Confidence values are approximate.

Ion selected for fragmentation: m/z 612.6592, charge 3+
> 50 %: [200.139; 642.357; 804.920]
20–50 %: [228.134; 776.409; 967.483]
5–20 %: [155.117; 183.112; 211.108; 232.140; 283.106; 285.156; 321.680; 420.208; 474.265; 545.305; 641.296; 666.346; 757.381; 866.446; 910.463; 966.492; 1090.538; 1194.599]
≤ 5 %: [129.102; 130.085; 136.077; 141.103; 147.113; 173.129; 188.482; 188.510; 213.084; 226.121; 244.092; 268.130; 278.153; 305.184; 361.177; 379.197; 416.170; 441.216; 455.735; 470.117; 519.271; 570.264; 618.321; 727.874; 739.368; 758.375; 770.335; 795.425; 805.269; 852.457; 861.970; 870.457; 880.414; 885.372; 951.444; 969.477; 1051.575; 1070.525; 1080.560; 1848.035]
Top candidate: NLGPLDREAIDPALEGR
Match confidence: confident, 99%
Modified residues: none | Chemical formula: C78H130N24O27 | Matched intensity: 63% | Cleavages seen: 10 of 16 | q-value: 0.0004 | Neutral mass: 1834.956 Da
Annotation: a2 200.14 | b2-NH3 211.11 | int(DP) 213.08 | b2 228.13 | y2 232.14 | b3-NH3 268.13 | b3 285.16 | y6++ 321.68 | y3 361.18 | y7++ 379.20 | y4 474.27 | y5 545.31 | y6 642.36 | y13++ 727.87 | y7-H2O 739.37 | y7 757.38 | y14++ 776.41 | y15++ 804.92 | y8-H2O 852.46 | y8 870.46 | b9 966.49 | b11 1194.60

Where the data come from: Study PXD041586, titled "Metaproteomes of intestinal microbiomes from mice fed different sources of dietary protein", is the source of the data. Sample conditions: strain: C57BL/6J; material: feces; treatment: 20% casein protein diet. Peptides were generated by digestion with trypsin. Note that the data were acquired on Q Exactive HF with HCD fragmentation.